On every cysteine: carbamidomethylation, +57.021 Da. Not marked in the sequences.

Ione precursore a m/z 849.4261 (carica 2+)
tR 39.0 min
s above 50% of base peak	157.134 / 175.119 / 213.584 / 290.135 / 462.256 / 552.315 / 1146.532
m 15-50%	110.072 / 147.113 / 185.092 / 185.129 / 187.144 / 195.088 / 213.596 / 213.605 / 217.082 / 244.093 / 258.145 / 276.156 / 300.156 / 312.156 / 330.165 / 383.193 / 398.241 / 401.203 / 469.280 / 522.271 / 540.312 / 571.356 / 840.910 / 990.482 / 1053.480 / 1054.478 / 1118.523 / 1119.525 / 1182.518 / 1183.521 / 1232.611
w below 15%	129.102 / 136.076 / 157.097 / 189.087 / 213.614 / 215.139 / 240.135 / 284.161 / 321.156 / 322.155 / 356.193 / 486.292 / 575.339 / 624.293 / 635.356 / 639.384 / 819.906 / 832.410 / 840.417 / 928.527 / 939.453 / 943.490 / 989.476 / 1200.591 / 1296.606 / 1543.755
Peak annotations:
110.07	Imm-H
136.08	Imm-Y
175.12	y1
195.09	b2
312.16	internal-LDT-H2O
321.16	y2-NH3
330.17	internal-LDT
552.32	y4
624.29	b10++
840.42	prec-H2O++
840.91	prec-NH3++
943.49	y7
1146.53	b9
1200.59	y9
1543.76	y12-NH3
Top hit: HGFRQEYLDTLYR (very high)
Modified residues: none; Molecular formula: C77H112N22O22; Precursor mass error: +3.2 ppm; Share of listed intensity explained: 27%; Measured neutral mass: 1696.838 Da; Residues whose order the peaks leave open: H1-G2, F3-R4, Q5-E6, Y7-D9, L11-Y12

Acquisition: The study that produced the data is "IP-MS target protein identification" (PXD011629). Sample details: material: SDS-PAGE gel band of immunoprecipitate; treatment: immunoprecipitation with monoclonal antibody; extract: antibody pull-down, in-gel digest. Peptides were produced with trypsin as the protease. The spectra were recorded with HCD fragmentation.